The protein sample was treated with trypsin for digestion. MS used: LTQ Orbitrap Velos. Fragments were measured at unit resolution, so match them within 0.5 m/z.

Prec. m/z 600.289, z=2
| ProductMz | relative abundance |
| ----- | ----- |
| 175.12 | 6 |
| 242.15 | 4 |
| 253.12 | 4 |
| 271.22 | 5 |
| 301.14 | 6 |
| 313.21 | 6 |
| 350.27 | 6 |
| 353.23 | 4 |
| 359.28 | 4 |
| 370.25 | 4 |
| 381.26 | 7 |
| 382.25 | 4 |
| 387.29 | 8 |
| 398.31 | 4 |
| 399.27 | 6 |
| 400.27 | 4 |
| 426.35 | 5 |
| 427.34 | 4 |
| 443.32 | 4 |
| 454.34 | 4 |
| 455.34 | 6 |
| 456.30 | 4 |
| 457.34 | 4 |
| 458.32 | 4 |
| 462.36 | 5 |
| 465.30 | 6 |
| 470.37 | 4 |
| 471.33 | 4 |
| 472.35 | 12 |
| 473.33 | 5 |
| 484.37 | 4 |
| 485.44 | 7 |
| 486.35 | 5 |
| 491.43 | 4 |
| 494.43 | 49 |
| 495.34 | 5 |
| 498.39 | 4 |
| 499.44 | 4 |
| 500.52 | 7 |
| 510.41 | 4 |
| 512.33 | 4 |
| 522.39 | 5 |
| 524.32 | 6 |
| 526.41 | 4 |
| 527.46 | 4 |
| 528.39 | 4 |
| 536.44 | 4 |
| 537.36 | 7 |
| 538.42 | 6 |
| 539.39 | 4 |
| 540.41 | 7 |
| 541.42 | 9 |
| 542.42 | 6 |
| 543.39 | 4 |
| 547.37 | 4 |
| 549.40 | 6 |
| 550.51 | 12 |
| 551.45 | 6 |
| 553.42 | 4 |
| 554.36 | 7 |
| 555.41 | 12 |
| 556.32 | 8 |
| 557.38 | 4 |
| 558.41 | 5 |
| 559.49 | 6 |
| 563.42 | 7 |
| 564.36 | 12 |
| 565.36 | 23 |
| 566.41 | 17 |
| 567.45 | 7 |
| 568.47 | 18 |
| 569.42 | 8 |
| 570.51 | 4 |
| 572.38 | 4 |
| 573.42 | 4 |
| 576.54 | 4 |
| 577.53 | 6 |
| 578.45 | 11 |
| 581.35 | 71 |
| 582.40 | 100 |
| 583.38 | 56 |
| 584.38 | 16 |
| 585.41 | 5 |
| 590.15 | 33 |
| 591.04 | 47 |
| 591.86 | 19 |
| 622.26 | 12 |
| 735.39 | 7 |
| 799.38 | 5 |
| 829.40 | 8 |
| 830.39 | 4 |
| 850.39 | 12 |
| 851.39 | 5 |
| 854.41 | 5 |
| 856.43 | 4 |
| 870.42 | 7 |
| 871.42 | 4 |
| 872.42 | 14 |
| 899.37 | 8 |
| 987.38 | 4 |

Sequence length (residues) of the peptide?
The peptide has 10 residues.

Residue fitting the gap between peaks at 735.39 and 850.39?
That is a gap of 115.00, so it matches aspartate (D) (residue mass 115.03).

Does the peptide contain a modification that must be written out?
Yes. To report: oxidation on M8.

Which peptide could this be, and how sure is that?
VIHDIGEM[+15.9949]NR, probability 99%

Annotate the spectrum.
175.12 → y1
565.36 → y4
622.26 → y5
735.39 → y6
850.39 → y7
494.43 → y8++
350.27 → b3
465.30 → b4
578.45 → b5
591.04 → precursor-H2O++
851.39 → y7 isotope